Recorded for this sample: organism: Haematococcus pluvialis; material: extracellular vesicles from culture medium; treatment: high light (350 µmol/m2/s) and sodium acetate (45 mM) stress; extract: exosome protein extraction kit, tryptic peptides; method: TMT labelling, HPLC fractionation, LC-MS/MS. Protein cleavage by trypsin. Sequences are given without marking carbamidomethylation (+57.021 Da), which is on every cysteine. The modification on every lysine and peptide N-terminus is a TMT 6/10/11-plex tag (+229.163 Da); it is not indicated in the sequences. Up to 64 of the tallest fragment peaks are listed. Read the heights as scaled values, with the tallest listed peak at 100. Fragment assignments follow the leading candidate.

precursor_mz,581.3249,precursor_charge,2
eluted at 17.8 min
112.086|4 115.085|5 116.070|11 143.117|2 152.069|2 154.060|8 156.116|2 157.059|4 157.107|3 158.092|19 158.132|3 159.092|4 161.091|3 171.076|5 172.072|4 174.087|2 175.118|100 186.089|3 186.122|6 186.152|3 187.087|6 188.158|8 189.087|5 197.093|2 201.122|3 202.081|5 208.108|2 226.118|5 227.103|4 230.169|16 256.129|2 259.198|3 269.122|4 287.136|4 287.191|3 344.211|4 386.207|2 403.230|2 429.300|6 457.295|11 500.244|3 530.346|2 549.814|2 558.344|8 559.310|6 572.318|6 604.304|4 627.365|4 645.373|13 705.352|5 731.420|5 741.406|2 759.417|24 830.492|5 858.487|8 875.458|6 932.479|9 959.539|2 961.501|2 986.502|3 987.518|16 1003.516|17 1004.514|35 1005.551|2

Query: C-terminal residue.
Arginine, i.e. R.

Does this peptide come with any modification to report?
None.

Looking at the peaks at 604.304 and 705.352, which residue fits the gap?
Difference 101.048, in line with threonine (T) (residue mass 101.048).

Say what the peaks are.
112.086 [immonium R-NH3]; 157.107 [y1-H2O]; 158.092 [y1-NH3]; 161.091 [internal TS-CO]; 171.076 [internal TS-H2O]; 174.087 [internal SN-CO]; 175.118 [y1]; 189.087 [internal TS]; 202.081 [internal SN]; 230.169 [cleaved tag]; 259.198 [a1]; 287.136 [y2-NH3]; 287.191 [b1]; 344.211 [b2]; 386.207 [y3-NH3]; 403.230 [y3]; 429.300 [a3]; 457.295 [b3]; 500.244 [y4-NH3]; 530.346 [a4]; 558.344 [b4]; 572.318 [p-H2O++]; 604.304 [y5]; 627.365 [b5-H2O]; 645.373 [b5]; 705.352 [y6]; 731.420 [a6]; 741.406 [b6-H2O]; 759.417 [b6]; 830.492 [a7]; 858.487 [b7]; 875.458 [y8]

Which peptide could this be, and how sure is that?
* GGLTSNVER [firm]

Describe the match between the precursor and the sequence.
The mass error is 0.0 ppm, as the calculated m/z is 581.3249.

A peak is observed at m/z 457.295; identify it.
Assignment for m/z 457.295: b3, i.e. the first 3 residues (GGL), charge 1+.

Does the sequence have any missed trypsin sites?
It has none.